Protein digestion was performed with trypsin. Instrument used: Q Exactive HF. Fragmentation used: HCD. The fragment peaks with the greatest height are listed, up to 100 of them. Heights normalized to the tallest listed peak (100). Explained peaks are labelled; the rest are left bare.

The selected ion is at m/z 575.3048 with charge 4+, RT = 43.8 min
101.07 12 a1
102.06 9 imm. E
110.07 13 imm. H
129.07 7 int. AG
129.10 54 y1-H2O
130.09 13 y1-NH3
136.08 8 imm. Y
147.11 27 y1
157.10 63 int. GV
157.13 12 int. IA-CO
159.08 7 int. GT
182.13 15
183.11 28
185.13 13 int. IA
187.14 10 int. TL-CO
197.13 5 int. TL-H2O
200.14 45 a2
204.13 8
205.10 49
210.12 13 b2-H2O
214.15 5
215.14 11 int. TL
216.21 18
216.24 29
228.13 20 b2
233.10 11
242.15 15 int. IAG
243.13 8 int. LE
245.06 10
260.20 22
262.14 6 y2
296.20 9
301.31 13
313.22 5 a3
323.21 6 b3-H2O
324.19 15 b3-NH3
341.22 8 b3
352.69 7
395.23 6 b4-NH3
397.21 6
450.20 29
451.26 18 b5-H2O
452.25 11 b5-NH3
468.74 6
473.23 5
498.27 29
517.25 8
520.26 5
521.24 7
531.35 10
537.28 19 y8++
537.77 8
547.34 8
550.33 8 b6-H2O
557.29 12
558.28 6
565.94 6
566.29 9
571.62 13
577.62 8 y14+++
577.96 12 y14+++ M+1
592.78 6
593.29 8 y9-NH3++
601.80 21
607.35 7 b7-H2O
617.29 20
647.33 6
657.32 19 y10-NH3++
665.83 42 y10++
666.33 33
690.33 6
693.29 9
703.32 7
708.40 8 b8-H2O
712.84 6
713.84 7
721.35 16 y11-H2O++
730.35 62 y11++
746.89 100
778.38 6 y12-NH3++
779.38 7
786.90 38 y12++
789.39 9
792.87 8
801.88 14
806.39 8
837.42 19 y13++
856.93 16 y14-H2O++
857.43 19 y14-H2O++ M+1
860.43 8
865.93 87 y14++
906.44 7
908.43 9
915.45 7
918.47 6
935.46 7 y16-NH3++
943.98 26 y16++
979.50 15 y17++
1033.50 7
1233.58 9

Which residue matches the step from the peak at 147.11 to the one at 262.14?
Gap of 115.03 observed, consistent with residue mass 115.03 for aspartate (D).

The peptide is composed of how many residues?
20 residues in total.

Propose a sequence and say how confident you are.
{"QVIAGVGTLEQEHAQYRRDK": "99%"}

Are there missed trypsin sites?
2, after R17 and R18.

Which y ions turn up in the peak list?
y1, y2, y8, y10, y11, y12, y13, y14, y16 and y17.

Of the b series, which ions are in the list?
b2 and b3.

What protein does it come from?
Ras GTPase-activating protein 3 (Rasa3, Q60790), residues 782 to 801.